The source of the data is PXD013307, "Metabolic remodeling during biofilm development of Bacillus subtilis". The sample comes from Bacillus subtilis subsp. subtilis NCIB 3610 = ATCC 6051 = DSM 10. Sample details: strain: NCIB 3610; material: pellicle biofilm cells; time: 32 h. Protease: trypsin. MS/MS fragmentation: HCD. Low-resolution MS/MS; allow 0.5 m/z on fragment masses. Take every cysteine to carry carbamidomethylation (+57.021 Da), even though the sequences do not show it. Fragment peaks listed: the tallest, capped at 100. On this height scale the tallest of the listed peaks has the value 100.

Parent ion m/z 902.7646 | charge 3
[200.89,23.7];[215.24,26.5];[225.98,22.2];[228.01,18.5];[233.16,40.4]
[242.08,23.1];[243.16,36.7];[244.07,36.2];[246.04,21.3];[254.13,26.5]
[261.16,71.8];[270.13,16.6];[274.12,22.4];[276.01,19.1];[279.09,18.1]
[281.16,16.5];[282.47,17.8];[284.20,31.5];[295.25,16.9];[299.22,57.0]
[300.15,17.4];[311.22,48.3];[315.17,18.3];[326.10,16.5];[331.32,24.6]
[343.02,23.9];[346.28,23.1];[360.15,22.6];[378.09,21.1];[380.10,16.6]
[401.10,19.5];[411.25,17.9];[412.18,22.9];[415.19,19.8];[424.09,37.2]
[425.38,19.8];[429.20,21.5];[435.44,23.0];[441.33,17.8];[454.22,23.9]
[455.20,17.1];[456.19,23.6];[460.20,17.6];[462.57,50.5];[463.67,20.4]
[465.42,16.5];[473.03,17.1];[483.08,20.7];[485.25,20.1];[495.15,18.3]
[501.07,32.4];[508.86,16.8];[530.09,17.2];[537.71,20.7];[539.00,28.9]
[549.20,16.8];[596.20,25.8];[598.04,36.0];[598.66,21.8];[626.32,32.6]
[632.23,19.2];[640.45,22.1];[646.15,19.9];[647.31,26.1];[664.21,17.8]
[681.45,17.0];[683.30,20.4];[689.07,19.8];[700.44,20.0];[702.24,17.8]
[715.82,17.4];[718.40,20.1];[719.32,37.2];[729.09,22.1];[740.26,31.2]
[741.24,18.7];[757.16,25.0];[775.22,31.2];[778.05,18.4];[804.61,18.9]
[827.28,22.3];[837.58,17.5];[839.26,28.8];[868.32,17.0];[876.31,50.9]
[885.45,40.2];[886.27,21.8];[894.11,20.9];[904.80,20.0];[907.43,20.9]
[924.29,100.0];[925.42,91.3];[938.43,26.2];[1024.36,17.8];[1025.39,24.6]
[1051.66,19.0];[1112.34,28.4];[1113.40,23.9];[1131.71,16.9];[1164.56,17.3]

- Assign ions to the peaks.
  y9: 924.29
y2: 261.16
b3: 299.22
y9^2+: 462.57
y3: 424.09
y2-H2O: 243.16
y7: 740.26
y11: 1112.34
y5: 596.20
y10: 1025.39
y11 13C: 1113.40
y8: 827.28
y6: 683.30
y4: 495.15

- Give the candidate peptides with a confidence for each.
  GQLFETFRGDGLCLSTPSGSTAYNK
Confidence: almost certain, 99%

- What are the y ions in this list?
  y2, y3, y4, y5, y6, y7, y8, y9, y10 and y11.

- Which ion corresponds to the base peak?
  It is y9 at m/z 924.29: the last 9 residues (PSGSTAYNK), charge 1+.

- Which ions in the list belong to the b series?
  b3.